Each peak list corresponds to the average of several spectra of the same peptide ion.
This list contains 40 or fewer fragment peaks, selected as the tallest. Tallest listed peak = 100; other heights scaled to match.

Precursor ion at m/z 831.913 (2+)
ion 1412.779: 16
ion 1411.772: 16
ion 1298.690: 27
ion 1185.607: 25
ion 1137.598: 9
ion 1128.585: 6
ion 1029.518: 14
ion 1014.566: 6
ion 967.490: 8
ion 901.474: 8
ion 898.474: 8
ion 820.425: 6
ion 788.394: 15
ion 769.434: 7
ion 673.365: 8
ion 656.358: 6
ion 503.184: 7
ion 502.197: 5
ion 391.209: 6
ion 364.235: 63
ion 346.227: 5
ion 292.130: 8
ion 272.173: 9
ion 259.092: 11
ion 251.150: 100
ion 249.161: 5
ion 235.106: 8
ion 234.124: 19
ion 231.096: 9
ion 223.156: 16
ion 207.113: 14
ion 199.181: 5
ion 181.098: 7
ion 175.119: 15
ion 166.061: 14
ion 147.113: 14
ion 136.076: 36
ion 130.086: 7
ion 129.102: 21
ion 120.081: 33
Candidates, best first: {"SFYQGLFGLDKEMK": "90%"}
Elemental formula: C77H115N17O22S | Calculated monoisotopic mass: 1661.8123 Da | Protein match: Glutathione-binding protein GsiB (gsiB, P75797) | Protein positions: 57-70 | Order taken from the database: Y3-Q4, G5-L6, G8-M13
Explained peaks:
ion 1412.779: 16 ?
ion 1411.772: 16 ?
ion 1298.690: 27 ?
ion 1185.607: 25 ?
ion 1137.598: 9 y(10)
ion 1128.585: 6 ?
ion 1029.518: 14 ?
ion 1014.566: 6 ?
ion 967.490: 8 y(8)
ion 901.474: 8 ?
ion 898.474: 8 ?
ion 820.425: 6 y(7)
ion 788.394: 15 y(13)²⁺
ion 769.434: 7 ?
ion 673.365: 8 ?
ion 656.358: 6 ?
ion 503.184: 7 ?
ion 502.197: 5 ?
ion 391.209: 6 ?
ion 364.235: 63 ?
ion 346.227: 5 ?
ion 292.130: 8 ?
ion 272.173: 9 ?
ion 259.092: 11 ?
ion 251.150: 100 ?
ion 249.161: 5 ?
ion 235.106: 8 b(2)
ion 234.124: 19 ?
ion 231.096: 9 ?
ion 223.156: 16 ?
ion 207.113: 14 a(2)
ion 199.181: 5 ?
ion 181.098: 7 ?
ion 175.119: 15 ?
ion 166.061: 14 ?
ion 147.113: 14 y(1)
ion 136.076: 36 Imm-Y
ion 130.086: 7 y(1)-NH3
ion 129.102: 21 y(1)-H2O
ion 120.081: 33 Imm-F

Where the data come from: The sample under study is from Escherichia coli. Fragmentation | HCD.